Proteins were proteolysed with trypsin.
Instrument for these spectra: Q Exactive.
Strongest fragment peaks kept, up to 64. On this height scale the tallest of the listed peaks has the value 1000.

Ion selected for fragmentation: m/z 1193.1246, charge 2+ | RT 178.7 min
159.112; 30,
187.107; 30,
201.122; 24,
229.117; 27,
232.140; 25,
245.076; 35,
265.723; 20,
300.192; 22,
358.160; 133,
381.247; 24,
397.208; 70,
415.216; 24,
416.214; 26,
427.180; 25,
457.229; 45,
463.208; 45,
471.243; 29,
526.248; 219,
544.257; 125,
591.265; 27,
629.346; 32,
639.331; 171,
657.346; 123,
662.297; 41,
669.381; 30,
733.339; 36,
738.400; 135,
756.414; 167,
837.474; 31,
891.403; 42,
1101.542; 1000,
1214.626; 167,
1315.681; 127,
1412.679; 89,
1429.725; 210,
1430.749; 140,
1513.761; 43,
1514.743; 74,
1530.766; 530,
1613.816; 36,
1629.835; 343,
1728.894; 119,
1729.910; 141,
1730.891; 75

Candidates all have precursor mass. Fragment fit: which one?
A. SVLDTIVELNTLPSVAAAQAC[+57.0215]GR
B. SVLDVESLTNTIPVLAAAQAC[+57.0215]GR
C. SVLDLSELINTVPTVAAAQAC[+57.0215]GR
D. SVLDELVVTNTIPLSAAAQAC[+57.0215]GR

Candidate D: SVLDELVVTNTIPLSAAAQAC[+57.0215]GR. Count of matched b and y ions: 9 for A, 8 for B, 9 for C and 19 for D.

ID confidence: near certain
What each peak is: 159.112 -> a2, 187.107 -> b2, 201.122 -> internal VT, 229.117 -> internal LD, 232.140 -> y2, 245.076 -> internal DE, 300.192 -> b3, 358.160 -> internal LDE, 397.208 -> b4-18, 415.216 -> b4, 416.214 -> internal VTNT, 457.229 -> internal VLDE, 463.208 -> y4, 471.243 -> internal LDEL, 526.248 -> b5-18, 544.257 -> b5, 591.265 -> y5, 629.346 -> a6, 639.331 -> b6-18, 657.346 -> b6, 662.297 -> y6, 733.339 -> y7, 738.400 -> b7-18, 756.414 -> b7, 837.474 -> b8-18, 891.403 -> y9, 1101.542 -> y11, 1214.626 -> y12, 1315.681 -> y13, 1412.679 -> y14-17, 1429.725 -> y14, 1513.761 -> y15-17, 1530.766 -> y15, 1629.835 -> y16, 1728.894 -> y17, 1729.910 -> y17 iso1